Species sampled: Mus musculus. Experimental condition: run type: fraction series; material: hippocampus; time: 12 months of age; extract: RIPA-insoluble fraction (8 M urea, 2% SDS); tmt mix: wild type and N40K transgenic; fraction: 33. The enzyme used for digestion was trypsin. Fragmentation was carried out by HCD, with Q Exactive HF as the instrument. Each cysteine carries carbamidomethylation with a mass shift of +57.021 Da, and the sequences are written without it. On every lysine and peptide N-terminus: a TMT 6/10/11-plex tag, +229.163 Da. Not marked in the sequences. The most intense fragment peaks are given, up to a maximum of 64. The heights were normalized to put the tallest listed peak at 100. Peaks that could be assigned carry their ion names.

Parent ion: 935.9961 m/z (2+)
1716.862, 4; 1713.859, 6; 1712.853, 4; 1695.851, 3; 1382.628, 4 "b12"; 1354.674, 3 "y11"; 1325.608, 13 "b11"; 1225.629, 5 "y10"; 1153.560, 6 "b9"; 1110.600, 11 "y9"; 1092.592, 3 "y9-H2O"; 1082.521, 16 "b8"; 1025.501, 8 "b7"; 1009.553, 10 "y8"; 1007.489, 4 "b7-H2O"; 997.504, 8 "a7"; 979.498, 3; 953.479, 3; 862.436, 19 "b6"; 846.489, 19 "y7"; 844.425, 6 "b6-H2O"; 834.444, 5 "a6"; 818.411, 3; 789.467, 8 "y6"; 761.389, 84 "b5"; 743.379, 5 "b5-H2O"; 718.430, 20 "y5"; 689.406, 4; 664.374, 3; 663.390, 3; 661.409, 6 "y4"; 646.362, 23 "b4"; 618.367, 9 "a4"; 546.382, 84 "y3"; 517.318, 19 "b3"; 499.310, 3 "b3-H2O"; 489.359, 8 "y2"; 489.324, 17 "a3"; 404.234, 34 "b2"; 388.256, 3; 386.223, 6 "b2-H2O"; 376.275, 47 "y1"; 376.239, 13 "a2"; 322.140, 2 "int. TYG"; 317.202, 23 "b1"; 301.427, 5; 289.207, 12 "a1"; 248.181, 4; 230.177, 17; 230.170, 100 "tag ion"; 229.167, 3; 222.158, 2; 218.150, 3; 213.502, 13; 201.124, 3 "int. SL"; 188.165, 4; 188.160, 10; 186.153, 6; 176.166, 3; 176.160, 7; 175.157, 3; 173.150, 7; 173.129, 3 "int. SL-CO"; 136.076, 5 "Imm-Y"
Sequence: SSLEDTYGAGDGLK
Confidence in the match: 0.99
Elemental formula: C75[13C]8H133N17[15N]2O29
Intensity explained: 84%
Bond coverage: 13 of 13
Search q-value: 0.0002
Protein: IQ motif and SEC7 domain-containing protein 2 (Iqsec2, Q5DU25)
Order taken from the database: none